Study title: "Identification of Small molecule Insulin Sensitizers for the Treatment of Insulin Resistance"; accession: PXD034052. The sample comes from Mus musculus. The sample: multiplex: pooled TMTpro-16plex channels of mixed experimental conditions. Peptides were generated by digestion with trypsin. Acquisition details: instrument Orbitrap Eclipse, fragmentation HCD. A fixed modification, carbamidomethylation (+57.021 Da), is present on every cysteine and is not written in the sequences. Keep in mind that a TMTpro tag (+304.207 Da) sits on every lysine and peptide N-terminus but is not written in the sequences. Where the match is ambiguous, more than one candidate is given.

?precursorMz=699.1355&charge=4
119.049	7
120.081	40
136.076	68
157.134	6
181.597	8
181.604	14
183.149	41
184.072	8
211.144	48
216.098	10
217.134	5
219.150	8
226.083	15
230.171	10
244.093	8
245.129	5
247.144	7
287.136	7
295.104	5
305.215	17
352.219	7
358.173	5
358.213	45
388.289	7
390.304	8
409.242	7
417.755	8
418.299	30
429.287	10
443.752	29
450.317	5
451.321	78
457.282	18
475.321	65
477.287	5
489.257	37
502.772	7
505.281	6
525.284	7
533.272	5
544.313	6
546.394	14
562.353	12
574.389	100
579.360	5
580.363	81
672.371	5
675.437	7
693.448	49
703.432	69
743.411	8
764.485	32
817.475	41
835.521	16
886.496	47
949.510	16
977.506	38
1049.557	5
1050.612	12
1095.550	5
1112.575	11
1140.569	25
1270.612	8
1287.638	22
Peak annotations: 451.321 is y1 +K, 580.363 is y2 +E, 693.448 is y3 +L, 764.485 is y4 +A, 835.521 is y5 +A, 1050.612 is y7 +SQ, 418.299 is b1 +L, 475.321 is b2 +G, 574.389 is b3 +V, 703.432 is b4 +E, 817.475 is b5 +N, 977.506 is b6 +C, 1140.569 is b7 +Y, 1287.638 is b8 +F, 562.353 is y2-H2O, 675.437 is y3-H2O, 1270.612 is b8-NH3, 390.304 is a1, 546.394 is a3, 949.510 is a6, 1112.575 is a7, 183.149 is internal PI-CO, 211.144 is internal PI, 216.098 is internal SQ, 217.134 is internal FP-CO, 219.150 is internal FV-CO, 226.083 is internal EN-H2O, 244.093 is internal EN, 245.129 is internal FP, 247.144 is internal FV, 287.136 is internal SQA, 358.173 is internal SQAA, 358.213 is internal FPI, 457.282 is internal PIFV, 505.281 is internal FPIF, 544.313 is internal PIFVS, 672.371 is internal PIFVSQ, 120.081 is immonium F, 136.076 is immonium Y, 305.215 is intact tag
Top candidate: LGVENCYFPIFVSQAALEK
How sure: 99%
Mods: only the fixed ones
Molecular formula: C117[13C]14H203N25[15N]4O35S
Monoisotopic mass: 2792.5068 Da
Precursor mass error: +2.2 ppm
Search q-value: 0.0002
Protein: Bifunctional glutamate/proline--tRNA ligase (Eprs1, Q8CGC7)
Protein positions: 1071-1089
Residues whose order the peaks leave open: P9-V12, S13-Q14